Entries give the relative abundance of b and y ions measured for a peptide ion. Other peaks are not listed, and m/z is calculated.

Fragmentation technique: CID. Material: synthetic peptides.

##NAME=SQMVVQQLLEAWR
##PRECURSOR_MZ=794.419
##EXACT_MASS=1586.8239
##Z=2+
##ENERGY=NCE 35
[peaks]
1413.719 : 48 = b12
1372.741 : 15 = y11
1241.700 : 20 = y10
1227.640 : 32 = b11
1156.603 : 40 = b10
1142.632 : 64 = y9
1043.563 : 69 = y8
1027.560 : 56 = b9
915.505 : 46 = y7
914.476 : 30 = b8
801.392 : 2 = b7
787.446 : 22 = y6
750.903 : 2 = y12++
686.874 : 16 = y11++
674.362 : 53 = y5
673.334 : 9 = b6
571.819 : 2 = y9++
561.278 : 100 = y4
545.275 : 19 = b5
522.285 : 1 = y8++
458.256 : 2 = y7++
446.207 : 22 = b4
432.235 : 52 = y3
361.198 : 31 = y2
347.138 : 18 = b3

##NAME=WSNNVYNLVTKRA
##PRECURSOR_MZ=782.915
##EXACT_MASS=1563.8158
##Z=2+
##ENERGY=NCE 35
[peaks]
1378.744 : 2 = y12
1319.674 : 2 = b11
1291.712 : 6 = y11
1191.579 : 2 = b10
1177.669 : 10 = y10
1090.532 : 5 = b9
1063.626 : 19 = y9
991.463 : 4 = b8
964.557 : 100 = y8
878.379 : 1 = b7
801.494 : 29 = y7
764.336 : 20 = b6
738.391 : 27 = b12++
689.875 : 29 = y12++
687.451 : 15 = y6
660.341 : 2 = b11++
646.359 : 26 = y11++
601.273 : 15 = b5
589.338 : 5 = y10++
574.367 : 24 = y5
532.317 : 2 = y9++
502.204 : 5 = b4
482.782 : 1 = y8++
475.299 : 29 = y4
374.251 : 6 = y3
274.119 : 2 = b2
246.156 : 4 = y2

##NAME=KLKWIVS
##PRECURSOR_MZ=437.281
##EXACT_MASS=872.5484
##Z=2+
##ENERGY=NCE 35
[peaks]
768.513 : 12 = b6
745.461 : 21 = y6
669.445 : 21 = b5
632.377 : 10 = y5
556.361 : 6 = b4
504.282 : 4 = y4
384.760 : 100 = b6++
373.234 : 2 = y6++
335.226 : 4 = b5++
318.202 : 2 = y3
242.186 : 8 = b2
205.118 : 12 = y2

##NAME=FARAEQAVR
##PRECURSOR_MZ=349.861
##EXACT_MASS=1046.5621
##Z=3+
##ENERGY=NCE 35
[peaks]
703.352 : 3 = b6
602.326 : 4 = y5
575.294 : 14 = b5
473.283 : 22 = y4
450.754 : 100 = y8++
446.251 : 6 = b4
437.233 : 3 = b8++
415.236 : 94 = y7++
387.698 : 12 = b7++
375.214 : 5 = b3
345.224 : 12 = y3
337.185 : 1 = y6++
301.666 : 2 = y5++
288.150 : 25 = b5++
274.187 : 40 = y2
237.145 : 5 = y4++
223.629 : 2 = b4++
219.113 : 13 = b2
188.111 : 2 = b3++
175.119 : 27 = y1
173.116 : 4 = y3++

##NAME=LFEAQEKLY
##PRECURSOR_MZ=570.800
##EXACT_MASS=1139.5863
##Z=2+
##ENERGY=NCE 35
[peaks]
959.520 : 46 = b8
880.441 : 14 = y7
846.436 : 10 = b7
751.398 : 5 = y6
718.341 : 5 = b6
680.361 : 5 = y5
589.298 : 4 = b5
552.303 : 15 = y4
514.258 : 5 = y8++
480.263 : 36 = b8++
461.239 : 4 = b4
440.724 : 15 = y7++
423.260 : 9 = y3
390.202 : 100 = b3
376.203 : 2 = y6++
295.165 : 6 = y2
276.655 : 6 = y4++
261.160 : 9 = b2
182.081 : 20 = y1

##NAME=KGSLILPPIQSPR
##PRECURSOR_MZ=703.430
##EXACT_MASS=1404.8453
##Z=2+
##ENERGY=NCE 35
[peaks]
1277.758 : 3 = y12
1220.736 : 1 = y11
1134.688 : 1 = b11
1133.704 : 1 = y10
1047.656 : 1 = b10
1020.620 : 8 = y9
919.598 : 1 = b9
907.536 : 31 = y8
794.452 : 100 = y7
697.399 : 4 = y6
612.408 : 40 = b6
567.848 : 1 = b11++
499.324 : 11 = b5
487.262 : 1 = y4
386.240 : 3 = b4
359.204 : 1 = y3

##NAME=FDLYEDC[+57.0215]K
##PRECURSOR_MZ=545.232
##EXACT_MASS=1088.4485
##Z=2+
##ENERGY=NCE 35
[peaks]
943.350 : 8 = b7
942.387 : 13 = y7
827.360 : 100 = y6
783.320 : 20 = b6
714.276 : 96 = y5
668.293 : 8 = b5
551.213 : 37 = y4
422.170 : 18 = y3
414.184 : 14 = y6++
376.187 : 29 = b3
307.143 : 36 = y2
263.103 : 45 = b2

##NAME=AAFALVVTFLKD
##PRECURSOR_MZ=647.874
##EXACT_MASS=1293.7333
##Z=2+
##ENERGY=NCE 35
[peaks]
1161.703 : 4 = b11
1152.666 : 1 = y10
1033.608 : 55 = b10
1005.598 : 3 = y9
934.561 : 6 = y8
920.524 : 8 = b9
821.477 : 11 = y7
773.456 : 20 = b8
722.408 : 12 = y6
672.408 : 37 = b7
623.340 : 20 = y5
612.355 : 8 = y11++
581.355 : 100 = b11++
576.837 : 7 = y10++
573.340 : 85 = b6
522.292 : 15 = y4
474.271 : 24 = b5
375.224 : 4 = y3
361.708 : 4 = y6++
361.187 : 5 = b4
290.150 : 3 = b3
262.140 : 15 = y2